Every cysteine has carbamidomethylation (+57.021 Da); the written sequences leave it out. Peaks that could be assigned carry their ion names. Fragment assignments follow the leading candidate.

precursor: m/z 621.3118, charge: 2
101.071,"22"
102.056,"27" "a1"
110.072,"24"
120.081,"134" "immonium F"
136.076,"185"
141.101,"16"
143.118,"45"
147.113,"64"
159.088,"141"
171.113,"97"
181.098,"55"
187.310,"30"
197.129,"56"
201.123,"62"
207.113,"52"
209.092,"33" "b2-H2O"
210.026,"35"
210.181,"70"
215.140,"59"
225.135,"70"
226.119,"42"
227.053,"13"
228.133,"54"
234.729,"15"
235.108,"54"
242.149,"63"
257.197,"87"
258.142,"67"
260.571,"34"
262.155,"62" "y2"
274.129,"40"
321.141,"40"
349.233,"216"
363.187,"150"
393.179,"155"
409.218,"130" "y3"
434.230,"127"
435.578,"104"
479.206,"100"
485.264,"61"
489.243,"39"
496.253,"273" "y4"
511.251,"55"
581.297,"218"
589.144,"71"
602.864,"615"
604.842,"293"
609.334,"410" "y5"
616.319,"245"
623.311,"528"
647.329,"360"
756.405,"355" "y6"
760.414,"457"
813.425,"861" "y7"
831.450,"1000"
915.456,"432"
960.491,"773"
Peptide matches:
1. EPTTGFLSFSR [99%]
Formula: C56H84N14O18; Calculated monoisotopic mass: 1240.6088 Da; Matched intensity: 23%; Protein match: CGL160/ATPI domain-containing protein (CHLRE_01g049600v5, A0A2K3E7Y5); Position in protein: 139-149; Neutral mass: 1240.609 Da; Stretches of unproven order: E1-T4, S10-R11

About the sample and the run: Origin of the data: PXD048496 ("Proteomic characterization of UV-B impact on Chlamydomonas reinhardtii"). Species: Chlamydomonas reinhardtii. Sample conditions: material: cells, membrane-enriched pellet; treatment: control (UV-B blocked); time: 16 h; medium: High Salt Medium. enzyme=trypsin. Run on Q Exactive HF.